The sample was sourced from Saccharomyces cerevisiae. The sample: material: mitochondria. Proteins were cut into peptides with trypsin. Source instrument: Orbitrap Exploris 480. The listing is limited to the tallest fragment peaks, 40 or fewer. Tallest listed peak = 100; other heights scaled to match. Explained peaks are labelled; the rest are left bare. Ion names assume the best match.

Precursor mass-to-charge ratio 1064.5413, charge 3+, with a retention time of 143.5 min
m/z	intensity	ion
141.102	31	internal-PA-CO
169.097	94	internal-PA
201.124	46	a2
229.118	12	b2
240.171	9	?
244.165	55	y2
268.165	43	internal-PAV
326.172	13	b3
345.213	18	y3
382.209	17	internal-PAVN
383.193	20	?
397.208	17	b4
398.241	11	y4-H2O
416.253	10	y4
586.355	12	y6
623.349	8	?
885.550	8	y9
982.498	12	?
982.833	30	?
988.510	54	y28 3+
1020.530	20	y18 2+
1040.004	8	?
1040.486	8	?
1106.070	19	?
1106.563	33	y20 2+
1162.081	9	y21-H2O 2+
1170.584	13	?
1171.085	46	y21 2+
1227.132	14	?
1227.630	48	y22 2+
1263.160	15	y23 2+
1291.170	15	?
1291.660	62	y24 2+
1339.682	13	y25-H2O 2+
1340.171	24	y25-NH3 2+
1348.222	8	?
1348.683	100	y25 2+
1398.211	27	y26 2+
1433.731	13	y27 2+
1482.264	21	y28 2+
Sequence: DIPAVNGAIEGDQ(+0.98)IVYRDYTDISVAVATPK
Assignment confidence: fair
Runners-up: DIPAVN(+0.98)GAIEGDQIVYRDYTDISVAVATPK, speculative
Protein: Dihydrolipoyllysine-residue succinyltransferase component of 2-oxoglutarate dehydrogenase complex, mitochondrial (KGD2, P19262)
Protein positions: 307-336
Species: Saccharomyces cerevisiae
Neutral mass: 3190.602 Da